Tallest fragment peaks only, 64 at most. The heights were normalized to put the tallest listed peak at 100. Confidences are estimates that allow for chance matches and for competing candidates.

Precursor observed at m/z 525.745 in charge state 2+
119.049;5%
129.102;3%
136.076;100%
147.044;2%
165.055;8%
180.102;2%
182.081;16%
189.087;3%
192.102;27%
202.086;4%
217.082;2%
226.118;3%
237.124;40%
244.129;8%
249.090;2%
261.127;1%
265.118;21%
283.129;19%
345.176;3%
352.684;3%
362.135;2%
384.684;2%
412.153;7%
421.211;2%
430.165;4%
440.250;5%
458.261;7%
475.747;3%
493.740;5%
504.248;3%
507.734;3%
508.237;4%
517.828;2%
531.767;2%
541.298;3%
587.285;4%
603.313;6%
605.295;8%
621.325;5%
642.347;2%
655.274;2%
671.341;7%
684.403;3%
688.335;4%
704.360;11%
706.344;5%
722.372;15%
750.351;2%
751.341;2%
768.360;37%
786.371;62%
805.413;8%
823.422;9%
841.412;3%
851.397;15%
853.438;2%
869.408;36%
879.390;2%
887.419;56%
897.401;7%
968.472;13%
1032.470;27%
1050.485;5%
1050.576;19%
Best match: YTDKIM[Oxidation]TY
Match confidence: near certain, 99%
Competing matches: none
Modifications: oxidation on M6 | Formula: C47H71N9O16S | Calculated monoisotopic mass: 1049.4739 Da | Intensity explained: 75% | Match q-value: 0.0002 | Protein match: Cytosolic purine 5'-nucleotidase (NT5C2, P49902) | Organism: Homo sapiens
Annotated peaks: 136.076 = Imm-Y; 182.081 = y1; 189.087 = int. TD-CO; 217.082 = int. TD; 237.124 = a2; 244.129 = int. DK; 249.090 = int. M[Oxidation]T; 261.127 = int. IM[Oxidation]; 265.118 = b2; 283.129 = y2; 345.176 = int. TDK; 362.135 = b3-H2O; 384.684 = b6^2; 412.153 = y3-H2O; 430.165 = y3; 458.261 = int. TDKI; 504.248 = int. DKIM[Oxidation]; 508.237 = b4; 603.313 = b5-H2O; 621.325 = b5; 671.341 = y5; 704.360 = b6-CH4SO; 722.372 = y6-CH4SO; 750.351 = b6-H2O; 751.341 = b6-NH3; 768.360 = b6; 786.371 = y6; 805.413 = b7-CH4SO; 823.422 = y7-CH4SO; 841.412 = a7; 851.397 = b7-H2O; 869.408 = b7; 887.419 = y7; 1050.485 = precursor

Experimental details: Taxonomy: Homo sapiens. Recorded for this sample: material: primary tumor tissue (colon); clinical group: colorectal adenocarcinoma; extract: HLA class I peptides (W6/32 immunoprecipitation). Prep note: protease digestion skipped. Acquisition instrument: Orbitrap Ascend.